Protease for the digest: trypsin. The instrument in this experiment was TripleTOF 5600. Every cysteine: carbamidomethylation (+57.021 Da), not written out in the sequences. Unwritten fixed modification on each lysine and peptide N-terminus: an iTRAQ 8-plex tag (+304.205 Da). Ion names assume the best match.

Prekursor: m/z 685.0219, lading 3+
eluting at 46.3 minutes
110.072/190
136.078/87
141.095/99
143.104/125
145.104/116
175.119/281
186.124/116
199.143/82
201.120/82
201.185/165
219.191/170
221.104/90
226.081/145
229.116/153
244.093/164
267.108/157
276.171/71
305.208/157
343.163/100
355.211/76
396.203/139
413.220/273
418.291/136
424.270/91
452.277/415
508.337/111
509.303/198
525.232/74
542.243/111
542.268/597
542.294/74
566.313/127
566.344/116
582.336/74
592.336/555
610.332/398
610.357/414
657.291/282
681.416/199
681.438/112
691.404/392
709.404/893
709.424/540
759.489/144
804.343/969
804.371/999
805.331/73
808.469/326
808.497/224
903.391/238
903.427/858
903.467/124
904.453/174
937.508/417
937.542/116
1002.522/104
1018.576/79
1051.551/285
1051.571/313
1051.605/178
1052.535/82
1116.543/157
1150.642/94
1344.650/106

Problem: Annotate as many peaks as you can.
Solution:
  804.371 y(6)
  903.427 y(7)
  542.268 y(4)
  592.336 b(3)-H2O
  709.424 b(4)
  452.277 b(1)
  610.357 b(3)
  691.404 b(4)-H2O
  1051.571 b(7)
  657.291 y(5)
  175.119 y(1)
  413.220 y(3)
  808.497 b(5)
  509.303 b(2)
  110.072 immonium H
  244.093 internal EN
  1116.543 y(9)
  267.108 internal EH
  229.116 internal VE
  226.081 internal EN-H2O
  396.203 y(3)-NH3
  937.542 b(6)
  1344.650 y(11)
  343.163 internal VEN
  1150.642 b(8)
  199.143 internal VV
  525.232 y(4)-NH3
  276.171 y(2)

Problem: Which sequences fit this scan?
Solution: FGTVVENVVFDEHTR
Confidence: 99%